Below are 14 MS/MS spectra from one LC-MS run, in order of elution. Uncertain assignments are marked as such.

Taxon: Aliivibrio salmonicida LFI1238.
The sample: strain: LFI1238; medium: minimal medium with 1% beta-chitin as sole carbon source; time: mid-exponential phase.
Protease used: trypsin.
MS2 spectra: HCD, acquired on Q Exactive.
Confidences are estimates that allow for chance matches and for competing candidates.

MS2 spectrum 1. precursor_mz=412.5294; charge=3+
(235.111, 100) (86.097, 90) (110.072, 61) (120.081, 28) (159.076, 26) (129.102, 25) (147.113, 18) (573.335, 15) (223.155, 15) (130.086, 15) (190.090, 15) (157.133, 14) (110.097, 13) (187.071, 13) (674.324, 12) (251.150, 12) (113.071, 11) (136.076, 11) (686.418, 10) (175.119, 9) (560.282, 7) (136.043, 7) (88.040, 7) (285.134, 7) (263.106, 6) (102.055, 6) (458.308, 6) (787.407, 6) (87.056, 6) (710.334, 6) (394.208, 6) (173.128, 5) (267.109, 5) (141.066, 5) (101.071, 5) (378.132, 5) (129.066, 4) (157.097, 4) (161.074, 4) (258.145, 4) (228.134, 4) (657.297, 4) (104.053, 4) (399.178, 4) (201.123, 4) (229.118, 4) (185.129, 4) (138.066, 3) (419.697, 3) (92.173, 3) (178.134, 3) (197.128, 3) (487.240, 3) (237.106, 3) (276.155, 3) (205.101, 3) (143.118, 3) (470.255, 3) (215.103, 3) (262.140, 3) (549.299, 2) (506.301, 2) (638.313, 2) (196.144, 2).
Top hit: M(diox)VDALNFHEK, fairly high
Modified residues: dioxidation on M1
Calculated monoisotopic mass: 1234.5652 Da
Fragment assignments: immonium L/I at 86.10 | immonium N at 87.06 | immonium D at 88.04 | immonium E at 102.06 | immonium M at 104.05 | immonium H at 110.07 | immonium F at 120.08 | y1-H2O+ at 129.10 | y1-NH3+ at 130.09 | a1+ at 136.04 | y1+ at 147.11 | int AL-CO at 157.13 | int DA-CO at 159.08 | int AL at 185.13 | int DA at 187.07 | int VD at 215.10 | int LN at 228.13 | a2+ at 235.11 | y2-H2O+ at 258.15 | b2+ at 263.11 | int HE at 267.11 | y2+ at 276.16 | int FH at 285.13 | b3+ at 378.13 | y6++ at 394.21 | int NFH at 399.18 | y8++ at 487.24 | y4+ at 560.28 | y5-NH3+ at 657.30 | y5+ at 674.32 | y6+ at 787.41

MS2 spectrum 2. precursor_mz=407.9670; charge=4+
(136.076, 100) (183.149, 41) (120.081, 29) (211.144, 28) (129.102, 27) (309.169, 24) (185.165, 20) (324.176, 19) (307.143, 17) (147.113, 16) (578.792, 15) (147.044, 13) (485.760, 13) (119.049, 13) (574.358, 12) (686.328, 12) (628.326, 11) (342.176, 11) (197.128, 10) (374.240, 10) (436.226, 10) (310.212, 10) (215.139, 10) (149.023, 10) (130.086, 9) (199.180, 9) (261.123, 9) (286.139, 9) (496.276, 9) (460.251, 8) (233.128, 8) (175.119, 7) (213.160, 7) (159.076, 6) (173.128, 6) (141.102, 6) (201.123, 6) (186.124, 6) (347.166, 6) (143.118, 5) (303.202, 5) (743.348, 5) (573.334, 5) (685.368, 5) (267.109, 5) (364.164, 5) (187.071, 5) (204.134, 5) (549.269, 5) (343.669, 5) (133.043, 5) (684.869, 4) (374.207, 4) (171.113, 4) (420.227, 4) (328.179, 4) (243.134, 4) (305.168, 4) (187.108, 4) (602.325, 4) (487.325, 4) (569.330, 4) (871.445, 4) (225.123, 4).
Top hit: YPLVADVK(cam)HEIC(cam)K, medium
Fragment assignments: y1-H2O+ at 129.10 | y1-NH3+ at 130.09 | immonium C(cam) at 133.04 | immonium Y at 136.08 | y1+ at 147.11 | a2+ at 233.13 | b2+ at 261.12 | int VAD at 286.14 | y2+ at 307.14 | int PLV at 310.21 | y7+++ at 324.18 | y5++ at 343.67 | b3+ at 374.21 | y3+ at 420.23 | y6++ at 436.23 | y7++ at 485.76 | int PLVAD at 496.28 | y4+ at 549.27 | y9++ at 578.79 | y10++ at 628.33 | y11++ at 684.87 | y11++ isotope at 685.37 | y5+ at 686.33 | y6+ at 871.45

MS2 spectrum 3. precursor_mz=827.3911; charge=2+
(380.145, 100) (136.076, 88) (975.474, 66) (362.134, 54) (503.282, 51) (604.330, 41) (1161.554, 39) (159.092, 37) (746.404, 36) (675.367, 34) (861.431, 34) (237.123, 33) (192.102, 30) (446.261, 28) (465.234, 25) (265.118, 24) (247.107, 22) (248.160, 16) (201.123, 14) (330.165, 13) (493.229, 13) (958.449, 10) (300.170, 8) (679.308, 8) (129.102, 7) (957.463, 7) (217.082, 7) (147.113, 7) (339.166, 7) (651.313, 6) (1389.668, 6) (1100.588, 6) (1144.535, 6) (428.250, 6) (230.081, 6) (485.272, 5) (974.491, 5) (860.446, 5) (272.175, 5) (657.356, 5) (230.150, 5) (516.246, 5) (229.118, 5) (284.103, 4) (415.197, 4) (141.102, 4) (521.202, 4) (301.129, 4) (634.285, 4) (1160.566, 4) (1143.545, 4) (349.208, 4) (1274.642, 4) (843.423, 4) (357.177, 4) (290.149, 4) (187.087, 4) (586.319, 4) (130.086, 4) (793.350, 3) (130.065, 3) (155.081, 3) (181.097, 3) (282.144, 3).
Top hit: YTDLWNN(deam)AATGPTTK, fairly high
Modified residues: deamidation on N7
Calculated monoisotopic mass: 1652.7682 Da
Fragment assignments: y1-H2O+ at 129.10 | y1-NH3+ at 130.09 | immonium Y at 136.08 | y1+ at 147.11 | int GP at 155.08 | immonium W at 159.09 | int DL-CO at 201.12 | int TD at 217.08 | int DL at 229.12 | y2-H2O+ at 230.15 | a2+ at 237.12 | b2-H2O+ at 247.11 | y2+ at 248.16 | b2+ at 265.12 | int LW-CO at 272.18 | int LW at 300.17 | int WN at 301.13 | int TDL at 330.17 | y3+ at 349.21 | int TGPT at 357.18 | b3-H2O+ at 362.13 | b3+ at 380.15 | int DLW at 415.20 | y4-H2O+ at 428.25 | y4+ at 446.26 | a4+ at 465.23 | y5-H2O+ at 485.27 | b4+ at 493.23 | y5+ at 503.28 | int TDLW at 516.25 | y6-H2O+ at 586.32 | y6+ at 604.33 | a5+ at 651.31 | y7-H2O+ at 657.36 | y7+ at 675.37 | b5+ at 679.31 | y8+ at 746.40 | b6+ at 793.35 | y9-H2O+ at 843.42 | y9+ at 861.43 | y10-H2O+ at 957.46 | y10-NH3+ at 958.45 | y10+ at 975.47 | y11-H2O+ at 1143.55 | y11-NH3+ at 1144.54 | y11+ at 1161.55 | y12+ at 1274.64 | y13+ at 1389.67

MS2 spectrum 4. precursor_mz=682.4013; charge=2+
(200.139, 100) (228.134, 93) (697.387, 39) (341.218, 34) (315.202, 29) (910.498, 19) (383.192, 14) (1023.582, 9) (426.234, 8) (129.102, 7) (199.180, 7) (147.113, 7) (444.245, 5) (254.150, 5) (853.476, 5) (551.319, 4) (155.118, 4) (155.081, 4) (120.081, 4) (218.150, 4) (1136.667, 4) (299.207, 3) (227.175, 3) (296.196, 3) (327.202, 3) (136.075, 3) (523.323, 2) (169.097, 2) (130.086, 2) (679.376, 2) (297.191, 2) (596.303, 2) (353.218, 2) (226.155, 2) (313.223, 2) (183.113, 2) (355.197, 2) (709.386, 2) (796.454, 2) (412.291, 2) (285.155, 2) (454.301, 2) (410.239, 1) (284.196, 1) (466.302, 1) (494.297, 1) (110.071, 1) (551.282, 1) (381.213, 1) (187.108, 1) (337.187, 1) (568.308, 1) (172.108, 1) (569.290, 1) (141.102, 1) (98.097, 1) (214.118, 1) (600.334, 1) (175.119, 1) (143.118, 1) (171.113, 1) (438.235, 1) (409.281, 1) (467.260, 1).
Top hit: (cam)-GLLLGGVPGVEPAK, medium
Fragment assignments: y1-H2O+ at 129.10 | y1-NH3+ at 130.09 | int PA-CO at 141.10 | int LG-CO at 143.12 | y1+ at 147.11 | int PG at 155.08 | int PA at 169.10 | int LG at 171.11 | int LL-CO at 199.18 | a2+ at 200.14 | int GGV at 214.12 | y2+ at 218.15 | int LL at 227.18 | b2+ at 228.13 | int GVP at 254.15 | int LLG at 284.20 | y3-H2O+ at 297.19 | a3+ at 313.22 | y3+ at 315.20 | int LGGV at 327.20 | b3+ at 341.22 | int VPGV at 353.22 | int PGVE at 383.19 | y4-H2O+ at 426.23 | y4+ at 444.25 | b4+ at 454.30 | int PGVEPA at 551.28 | y6+ at 600.33 | y7-H2O+ at 679.38 | y7+ at 697.39 | y8+ at 796.45 | y9+ at 853.48 | y10+ at 910.50 | y11+ at 1023.58 | y12+ at 1136.67

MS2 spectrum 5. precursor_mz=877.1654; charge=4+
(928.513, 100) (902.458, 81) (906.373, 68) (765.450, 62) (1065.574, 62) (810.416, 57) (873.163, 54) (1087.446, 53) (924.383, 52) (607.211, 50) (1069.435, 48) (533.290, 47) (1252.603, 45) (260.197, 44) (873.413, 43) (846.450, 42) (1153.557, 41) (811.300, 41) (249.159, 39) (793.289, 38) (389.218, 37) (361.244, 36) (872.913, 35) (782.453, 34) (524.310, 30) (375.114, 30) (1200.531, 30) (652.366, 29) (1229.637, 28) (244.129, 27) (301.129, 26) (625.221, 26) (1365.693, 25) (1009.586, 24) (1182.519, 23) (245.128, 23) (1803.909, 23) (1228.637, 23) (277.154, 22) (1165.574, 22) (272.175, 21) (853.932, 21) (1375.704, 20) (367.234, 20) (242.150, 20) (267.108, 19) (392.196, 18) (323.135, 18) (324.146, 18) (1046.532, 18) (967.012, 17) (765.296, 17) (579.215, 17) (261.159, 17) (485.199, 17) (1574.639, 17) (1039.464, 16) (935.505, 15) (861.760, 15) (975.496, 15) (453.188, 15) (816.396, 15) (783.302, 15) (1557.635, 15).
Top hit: EN(deam)NEHWIYIGSDDKPSPFFYHYIQYTLK, low; alternatively ENN(deam)EHWIYIGSDDKPSPFFYHYIQYTLK, low
Too few site-determining ions to place the modification firmly.
Fragment assignments (top candidate): int IQ at 242.15 | int DK at 244.13 | int PF at 245.13 | int IY-CO at 249.16 | y2+ at 260.20 | int EH at 267.11 | int IY at 277.15 | int YH at 301.13 | int HW at 324.15 | y3+ at 361.24 | int GSDD at 375.11 | int PFF at 392.20 | int EHW at 453.19 | y4+ at 524.31 | y8++ at 533.29 | b5-H2O+ at 607.21 | b5+ at 625.22 | y5+ at 652.37 | y6+ at 765.45 | a6+ at 783.30 | b6-H2O+ at 793.29 | y12++ at 810.42 | b6+ at 811.30 | y13++ at 853.93 | precursor-NH3++++ at 872.91 | precursor-NH3++++ isotope at 873.16 | precursor-NH3++++ 2nd isotope at 873.41 | y14++ at 902.46 | b7-H2O+ at 906.37 | b7+ at 924.38 | y7+ at 928.51 | y8+ at 1065.57 | b8-H2O+ at 1069.44 | b8+ at 1087.45 | y19++ at 1153.56 | b9-H2O+ at 1182.52 | b9+ at 1200.53 | y9+ at 1228.64 | y9+ isotope at 1229.64 | y10+ at 1375.70 | b13+ at 1574.64 | y14+ at 1803.91

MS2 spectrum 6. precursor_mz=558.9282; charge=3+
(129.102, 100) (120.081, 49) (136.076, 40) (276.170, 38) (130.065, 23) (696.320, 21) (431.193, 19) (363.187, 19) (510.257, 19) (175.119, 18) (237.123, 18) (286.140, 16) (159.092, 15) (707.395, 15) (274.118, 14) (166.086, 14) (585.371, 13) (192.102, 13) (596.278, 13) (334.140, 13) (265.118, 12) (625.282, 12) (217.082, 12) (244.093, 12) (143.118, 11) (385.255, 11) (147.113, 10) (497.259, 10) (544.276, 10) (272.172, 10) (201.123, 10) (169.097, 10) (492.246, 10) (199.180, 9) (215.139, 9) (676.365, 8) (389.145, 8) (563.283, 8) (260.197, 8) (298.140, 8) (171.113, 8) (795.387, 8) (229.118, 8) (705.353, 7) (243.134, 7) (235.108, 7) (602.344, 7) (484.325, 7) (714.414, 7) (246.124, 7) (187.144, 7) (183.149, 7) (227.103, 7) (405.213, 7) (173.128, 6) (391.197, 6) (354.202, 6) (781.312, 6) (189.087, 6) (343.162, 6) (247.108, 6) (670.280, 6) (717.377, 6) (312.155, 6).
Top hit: YTSWDQVVADFKTD, high
Modified residues: none
Calculated monoisotopic mass: 1673.7573 Da
Fragment assignments: immonium F at 120.08 | immonium Y at 136.08 | immonium W at 159.09 | y2-H2O+ at 217.08 | a2+ at 237.12 | b2-H2O+ at 247.11 | b2+ at 265.12 | int VAD at 286.14 | b3-H2O+ at 334.14 | int DQV at 343.16 | y3+ at 363.19 | int SWD at 389.15 | int DFK at 391.20 | y4-H2O+ at 492.25 | y4+ at 510.26 | y5+ at 625.28 | y6+ at 696.32 | b6+ at 781.31 | y7+ at 795.39

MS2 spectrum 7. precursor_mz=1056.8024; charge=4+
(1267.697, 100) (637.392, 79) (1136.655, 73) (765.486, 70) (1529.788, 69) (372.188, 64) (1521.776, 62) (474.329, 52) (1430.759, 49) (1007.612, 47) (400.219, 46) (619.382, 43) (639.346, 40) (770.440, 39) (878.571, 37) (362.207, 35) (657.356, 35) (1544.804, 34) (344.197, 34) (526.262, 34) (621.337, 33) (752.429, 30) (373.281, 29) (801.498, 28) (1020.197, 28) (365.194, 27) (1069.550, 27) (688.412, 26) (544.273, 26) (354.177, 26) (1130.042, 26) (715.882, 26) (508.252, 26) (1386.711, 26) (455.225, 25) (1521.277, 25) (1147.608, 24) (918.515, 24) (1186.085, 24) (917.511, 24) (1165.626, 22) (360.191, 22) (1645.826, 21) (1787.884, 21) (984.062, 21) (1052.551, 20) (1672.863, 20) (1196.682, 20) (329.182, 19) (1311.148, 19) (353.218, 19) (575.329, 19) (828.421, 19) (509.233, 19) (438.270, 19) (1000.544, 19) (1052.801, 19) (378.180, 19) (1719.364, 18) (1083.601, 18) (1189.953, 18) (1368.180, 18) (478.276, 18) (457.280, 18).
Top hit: EKNTALLFTFPLINHLINNNQDQNYMEEIKYTLLK selected as M+1, high
Modified residues: none
Calculated monoisotopic mass: 4222.1773 Da
Fragment assignments: b6++ at 329.18 | a3+ at 344.20 | b3-H2O+ at 354.18 | int LFT at 362.21 | int INH at 365.19 | b3+ at 372.19 | y3+ at 373.28 | int NTAL at 400.22 | int PLIN at 438.27 | b4-H2O+ at 455.23 | y4+ at 474.33 | int LINH at 478.28 | b5-H2O+ at 526.26 | b5+ at 544.27 | int PLINH at 575.33 | y5-H2O+ at 619.38 | y5+ at 637.39 | b6-H2O+ at 639.35 | b6+ at 657.36 | int PLINHL at 688.41 | y11++ at 715.88 | b7-H2O+ at 752.43 | y6+ at 765.49 | b7+ at 770.44 | y13-NH3++ at 828.42 | y7+ at 878.57 | b8+ at 917.51 | b8+ isotope at 918.52 | b9-H2O+ at 1000.54 | y8+ at 1007.61 | y25+++ at 1020.20 | y9+ at 1136.66 | b10-H2O+ at 1147.61 | b10+ at 1165.63 | y19++ at 1186.09 | y10+ at 1267.70 | y21++ at 1311.15 | y22++ at 1368.18 | y11+ at 1430.76 | y25-NH3++ at 1521.28 | y25-NH3++ isotope at 1521.78 | y25++ at 1529.79 | y12+ at 1544.80 | y13+ at 1672.86 | y14+ at 1787.88

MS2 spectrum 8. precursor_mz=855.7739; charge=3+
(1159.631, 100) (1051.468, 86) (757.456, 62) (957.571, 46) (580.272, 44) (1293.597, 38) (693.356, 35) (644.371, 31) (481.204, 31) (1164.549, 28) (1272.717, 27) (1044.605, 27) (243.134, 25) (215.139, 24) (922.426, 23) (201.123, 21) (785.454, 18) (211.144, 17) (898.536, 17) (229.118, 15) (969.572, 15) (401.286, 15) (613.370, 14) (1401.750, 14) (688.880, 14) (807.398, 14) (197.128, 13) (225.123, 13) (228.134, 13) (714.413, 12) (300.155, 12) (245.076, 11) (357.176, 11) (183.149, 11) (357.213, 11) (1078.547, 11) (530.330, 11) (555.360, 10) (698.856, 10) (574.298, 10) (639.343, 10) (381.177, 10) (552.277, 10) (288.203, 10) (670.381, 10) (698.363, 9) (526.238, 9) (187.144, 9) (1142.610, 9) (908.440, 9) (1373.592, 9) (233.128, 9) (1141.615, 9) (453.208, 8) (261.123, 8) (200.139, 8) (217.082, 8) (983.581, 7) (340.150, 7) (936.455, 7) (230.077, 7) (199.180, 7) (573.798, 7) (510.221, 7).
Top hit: DIDHVINDEIELN(deam)STVLNELIR, high
Modified residues: deamidation on N13
Calculated monoisotopic mass: 2564.2970 Da
Fragment assignments: int IN-CO at 200.14 | a2+ at 201.12 | int EI-CO at 215.14 | int DE-CO at 217.08 | int EI-H2O at 225.12 | int IN at 228.13 | b2+ at 229.12 | int ND at 230.08 | int EI at 243.13 | int DE at 245.08 | y2+ at 288.20 | int LNE at 357.18 | y3+ at 401.29 | b8-NH3++ at 453.21 | b4+ at 481.20 | b9++ at 526.24 | y4+ at 530.33 | a5+ at 552.28 | b5+ at 580.27 | y5+ at 644.37 | b6+ at 693.36 | y6+ at 757.46 | b7+ at 807.40 | b8+ at 922.43 | y8+ at 957.57 | y9+ at 1044.61 | b9+ at 1051.47 | y10-H2O+ at 1141.62 | y10-NH3+ at 1142.61 | y10+ at 1159.63 | b10+ at 1164.55 | y11+ at 1272.72 | b11+ at 1293.60 | y12+ at 1401.75

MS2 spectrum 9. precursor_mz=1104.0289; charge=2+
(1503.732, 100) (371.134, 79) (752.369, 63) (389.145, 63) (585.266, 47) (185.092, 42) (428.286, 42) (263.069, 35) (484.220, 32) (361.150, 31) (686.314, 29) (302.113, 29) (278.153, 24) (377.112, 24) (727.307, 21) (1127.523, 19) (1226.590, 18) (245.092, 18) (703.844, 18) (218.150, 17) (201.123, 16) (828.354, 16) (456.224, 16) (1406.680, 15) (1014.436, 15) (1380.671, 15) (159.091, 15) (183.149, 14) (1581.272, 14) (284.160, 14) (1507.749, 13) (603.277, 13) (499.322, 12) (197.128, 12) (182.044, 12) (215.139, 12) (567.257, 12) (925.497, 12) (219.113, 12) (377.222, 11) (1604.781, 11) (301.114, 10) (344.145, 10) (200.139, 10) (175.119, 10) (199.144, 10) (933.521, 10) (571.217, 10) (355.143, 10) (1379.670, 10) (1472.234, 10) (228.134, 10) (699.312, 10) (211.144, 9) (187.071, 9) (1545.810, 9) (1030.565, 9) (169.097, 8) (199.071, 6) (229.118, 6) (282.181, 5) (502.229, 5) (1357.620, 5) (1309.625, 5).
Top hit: FN(-nh3)GSLTTPPC(cam)SEGVTWLVMK, medium
Fragment assignments: immonium W at 159.09 | int EG at 187.07 | int LT-H2O at 197.13 | int SL at 201.12 | int LT at 215.14 | b2+ at 245.09 | y2+ at 278.15 | b3+ at 302.11 | int PPC(cam) at 355.14 | a4+ at 361.15 | b4-H2O+ at 371.13 | int C(cam)SE at 377.11 | y3+ at 377.22 | b4+ at 389.15 | b5-H2O+ at 484.22 | b5+ at 502.23 | int PPC(cam)SE at 571.22 | b6-H2O+ at 585.27 | b6+ at 603.28 | b7-H2O+ at 686.31 | y12++ at 703.84 | y13++ at 752.37 | y8+ at 933.52 | y11+ at 1309.63 | y12+ at 1406.68 | y13+ at 1503.73 | y14+ at 1604.78

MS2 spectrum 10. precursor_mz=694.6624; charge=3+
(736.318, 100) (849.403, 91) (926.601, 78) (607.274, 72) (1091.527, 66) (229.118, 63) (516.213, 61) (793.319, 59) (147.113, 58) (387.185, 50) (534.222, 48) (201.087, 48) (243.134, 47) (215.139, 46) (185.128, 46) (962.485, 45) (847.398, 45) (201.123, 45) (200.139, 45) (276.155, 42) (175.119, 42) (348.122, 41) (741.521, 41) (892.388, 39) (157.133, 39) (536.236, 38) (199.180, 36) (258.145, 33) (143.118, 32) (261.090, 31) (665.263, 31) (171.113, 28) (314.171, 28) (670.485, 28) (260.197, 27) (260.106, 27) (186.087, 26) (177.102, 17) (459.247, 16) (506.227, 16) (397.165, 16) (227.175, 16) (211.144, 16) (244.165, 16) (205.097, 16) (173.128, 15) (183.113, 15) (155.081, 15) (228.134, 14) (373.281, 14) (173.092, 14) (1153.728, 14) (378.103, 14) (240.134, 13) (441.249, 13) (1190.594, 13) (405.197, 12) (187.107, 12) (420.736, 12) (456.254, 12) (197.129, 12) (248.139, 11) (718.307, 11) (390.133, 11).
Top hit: AEM(ox)SVMQVVELIEAMEEK, high
Modified residues: oxidation on M3
Calculated monoisotopic mass: 2080.9731 Da
Fragment assignments: y1+ at 147.11 | a2+ at 173.09 | int SV at 187.11 | int LI-CO at 199.18 | int QV-CO at 200.14 | b2+ at 201.09 | int VE-CO at 201.12 | int EL-CO at 215.14 | int LI at 227.18 | int QV at 228.13 | int VE at 229.12 | int EL at 243.13 | y2-H2O+ at 258.15 | y4-NH3++ at 260.11 | int ME at 261.09 | y2+ at 276.16 | int IEA at 314.17 | b3+ at 348.12 | y3-H2O+ at 387.19 | int MEE at 390.13 | y3+ at 405.20 | a5+ at 506.23 | b5-H2O+ at 516.21 | b5+ at 534.22 | y4+ at 536.24 | y5+ at 607.27 | b6+ at 665.26 | y6-H2O+ at 718.31 | y6+ at 736.32 | b7+ at 793.32 | y7+ at 849.40 | b8+ at 892.39 | y8+ at 962.49 | y9+ at 1091.53 | y10+ at 1190.59

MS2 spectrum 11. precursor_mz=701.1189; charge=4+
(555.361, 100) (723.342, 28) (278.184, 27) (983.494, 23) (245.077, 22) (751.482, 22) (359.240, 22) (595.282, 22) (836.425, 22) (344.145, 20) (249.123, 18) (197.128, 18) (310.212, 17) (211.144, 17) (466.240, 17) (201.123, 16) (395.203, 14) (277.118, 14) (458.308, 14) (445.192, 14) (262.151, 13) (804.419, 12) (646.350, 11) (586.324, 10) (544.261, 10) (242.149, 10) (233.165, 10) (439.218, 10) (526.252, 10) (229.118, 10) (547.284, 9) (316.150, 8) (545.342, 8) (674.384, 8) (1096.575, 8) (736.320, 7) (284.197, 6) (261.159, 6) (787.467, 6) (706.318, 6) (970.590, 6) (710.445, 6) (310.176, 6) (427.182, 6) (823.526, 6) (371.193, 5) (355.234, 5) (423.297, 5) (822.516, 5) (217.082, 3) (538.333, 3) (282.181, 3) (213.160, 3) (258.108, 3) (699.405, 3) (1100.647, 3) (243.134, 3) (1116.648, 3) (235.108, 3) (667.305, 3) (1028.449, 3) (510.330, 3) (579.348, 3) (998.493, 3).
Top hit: SIDEVLQMTIEDAHTFFAPVPVIAR selected as M+2, fairly high
Modified residues: none
Calculated monoisotopic mass: 2798.4313 Da
Fragment assignments: b2+ at 201.12 | y5++ at 278.18 | int VIA at 284.20 | int PVI at 310.21 | b3+ at 316.15 | int DEV at 344.15 | y3+ at 359.24 | b4-H2O+ at 427.18 | b4+ at 445.19 | y4+ at 458.31 | b5-H2O+ at 526.25 | y5-NH3+ at 538.33 | b5+ at 544.26 | y5+ at 555.36 | y7+ at 751.48 | y8+ at 822.52 | y8+ isotope at 823.53 | y10+ at 1116.65

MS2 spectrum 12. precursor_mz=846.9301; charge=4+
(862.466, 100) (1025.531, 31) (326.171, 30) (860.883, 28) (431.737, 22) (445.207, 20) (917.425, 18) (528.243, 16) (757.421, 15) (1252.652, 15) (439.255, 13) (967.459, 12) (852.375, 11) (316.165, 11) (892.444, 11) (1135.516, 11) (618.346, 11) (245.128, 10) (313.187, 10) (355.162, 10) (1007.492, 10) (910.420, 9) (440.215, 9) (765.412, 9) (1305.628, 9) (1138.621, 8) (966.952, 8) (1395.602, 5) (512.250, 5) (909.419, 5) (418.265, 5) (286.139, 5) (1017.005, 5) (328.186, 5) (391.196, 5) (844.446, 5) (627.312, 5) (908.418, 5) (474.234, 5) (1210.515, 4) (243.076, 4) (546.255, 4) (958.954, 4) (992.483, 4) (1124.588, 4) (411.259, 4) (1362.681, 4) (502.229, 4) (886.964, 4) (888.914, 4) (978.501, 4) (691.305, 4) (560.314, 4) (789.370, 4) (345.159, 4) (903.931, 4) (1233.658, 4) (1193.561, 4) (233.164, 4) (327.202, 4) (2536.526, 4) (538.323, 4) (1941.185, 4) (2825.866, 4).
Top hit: GQDDGIMEQHGINPIDIVVVNLYPFAETVAK selected as M+2, fairly high
Modified residues: none
Calculated monoisotopic mass: 3381.6915 Da
Fragment assignments: int PF at 245.13 | int DGI at 286.14 | int VVN at 313.19 | int PFA at 316.17 | int PID at 326.17 | int VNL at 327.20 | int DIV at 328.19 | int NLY at 391.20 | y4+ at 418.27 | y8++ at 431.74 | int PIDI at 439.26 | int NPID at 440.22 | int PFAE at 445.21 | int PIDIV at 538.32 | int PFAET at 546.26 | y6+ at 618.35 | y7+ at 765.41 | b16-NH3++ at 852.38 | b16++ at 860.88 | y8+ at 862.47 | b17-H2O++ at 908.42 | b17++ at 917.43 | b18++ at 966.95 | b18++ isotope at 967.46 | b19-H2O++ at 1007.49 | y9+ at 1025.53 | y10+ at 1138.62 | y11+ at 1252.65 | b13+ at 1395.60

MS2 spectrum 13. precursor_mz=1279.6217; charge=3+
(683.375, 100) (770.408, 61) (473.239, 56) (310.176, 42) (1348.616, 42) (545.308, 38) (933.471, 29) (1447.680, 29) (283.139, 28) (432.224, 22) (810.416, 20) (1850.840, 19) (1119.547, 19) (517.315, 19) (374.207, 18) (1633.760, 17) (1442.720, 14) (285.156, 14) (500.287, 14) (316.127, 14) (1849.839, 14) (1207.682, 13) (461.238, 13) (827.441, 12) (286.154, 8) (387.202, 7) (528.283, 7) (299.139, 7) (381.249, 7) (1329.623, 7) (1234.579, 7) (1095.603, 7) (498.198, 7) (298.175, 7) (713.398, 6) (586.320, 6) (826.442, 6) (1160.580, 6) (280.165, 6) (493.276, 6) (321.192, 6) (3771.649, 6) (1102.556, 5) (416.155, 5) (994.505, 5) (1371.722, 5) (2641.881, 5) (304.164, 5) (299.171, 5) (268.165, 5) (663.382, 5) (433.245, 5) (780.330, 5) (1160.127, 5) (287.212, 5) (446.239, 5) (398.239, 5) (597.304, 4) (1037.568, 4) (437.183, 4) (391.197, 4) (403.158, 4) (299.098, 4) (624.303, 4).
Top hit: FVGQLPANPLGIYGMSNNISEWVNDWYSPIYYK selected as M+1, fairly high; alternatively FVGQLPANPLGIYGMSN(deam)NISEWVNDWYSPIYYK, very low; alternatively FVGQLPANPLGIYGMSNN(deam)ISEWVNDWYSPIYYK, very low
Deamidation and a 13C precursor both add about 1 Da.
Modified residues: none
Calculated monoisotopic mass: 3834.8392 Da
Fragment assignments (top candidate): int PLG at 268.17 | int SPI-H2O at 280.17 | int PAN at 283.14 | y4-NH3++ at 285.16 | b3-H2O+ at 286.15 | int SPI at 298.18 | int GQL at 299.17 | b3+ at 304.16 | y2+ at 310.18 | int EW at 316.13 | int PIY at 374.21 | int PLGI at 381.25 | int GIYG at 391.20 | int VGQL at 398.24 | int SEW at 403.16 | int NDW at 416.16 | b4+ at 432.22 | int WYS at 437.18 | int YSPI at 461.24 | y3+ at 473.24 | int PANPL at 493.28 | a5+ at 517.32 | b5-NH3+ at 528.28 | b5+ at 545.31 | y4+ at 586.32 | y5+ at 683.38 | b7+ at 713.40 | y6+ at 770.41 | b8-NH3+ at 810.42 | b8+ at 827.44 | y7+ at 933.47 | b10+ at 1037.57 | y8+ at 1119.55 | b12+ at 1207.68 | y9+ at 1234.58 | y10+ at 1348.62 | y11+ at 1447.68 | y12+ at 1633.76 | y14+ at 1849.84 | y14+ isotope at 1850.84

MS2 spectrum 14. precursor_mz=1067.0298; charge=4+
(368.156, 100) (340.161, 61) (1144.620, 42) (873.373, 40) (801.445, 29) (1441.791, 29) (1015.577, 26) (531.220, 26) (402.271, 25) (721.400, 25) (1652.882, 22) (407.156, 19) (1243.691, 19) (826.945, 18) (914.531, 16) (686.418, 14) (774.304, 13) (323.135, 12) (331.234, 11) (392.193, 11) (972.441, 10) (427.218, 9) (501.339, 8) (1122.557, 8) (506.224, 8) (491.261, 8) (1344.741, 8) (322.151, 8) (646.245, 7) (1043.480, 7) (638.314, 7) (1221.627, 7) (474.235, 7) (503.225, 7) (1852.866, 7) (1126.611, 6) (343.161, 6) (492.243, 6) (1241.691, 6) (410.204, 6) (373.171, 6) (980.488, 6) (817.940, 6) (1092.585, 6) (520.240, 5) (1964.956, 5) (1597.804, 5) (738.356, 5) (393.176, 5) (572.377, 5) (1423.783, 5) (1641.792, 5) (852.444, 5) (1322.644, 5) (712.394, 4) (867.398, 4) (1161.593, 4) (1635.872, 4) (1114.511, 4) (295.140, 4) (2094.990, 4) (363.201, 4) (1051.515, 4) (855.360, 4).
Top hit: N(-nh3)NGVYDQVVAALVDHSWIEFSGVEPNPTVETLDNAVAIAK, very low; alternatively NN(-nh3)GVYDQVVAALVDHSWIEFSGVEPNPTVETLDNAVAIAK, very low
Too few site-determining ions to place the modification firmly.
Fragment assignments (top candidate): y3+ at 331.23 | a4+ at 340.16 | int DQV at 343.16 | b4+ at 368.16 | int SGVE at 373.17 | y4+ at 402.27 | int YDQ at 407.16 | int PNPT at 410.20 | int PTVE at 427.22 | y5+ at 501.34 | a5+ at 503.23 | int VYDQ at 506.22 | b5+ at 531.22 | y6+ at 572.38 | int PNPTVE at 638.31 | b6+ at 646.25 | y7+ at 686.42 | y14-H2O++ at 712.39 | y14++ at 721.40 | b7+ at 774.30 | y8+ at 801.45 | y16-H2O++ at 817.94 | y16++ at 826.95 | b8-H2O+ at 855.36 | b8+ at 873.37 | y9+ at 914.53 | b9+ at 972.44 | y27+++ at 980.49 | y10+ at 1015.58 | b10+ at 1043.48 | b11+ at 1114.51 | y11-H2O+ at 1126.61 | y11+ at 1144.62 | y12+ at 1243.69 | y13+ at 1344.74 | y14-H2O+ at 1423.78 | y14+ at 1441.79 | y16-NH3+ at 1635.87 | y16+ at 1652.88 | b18+ at 1964.96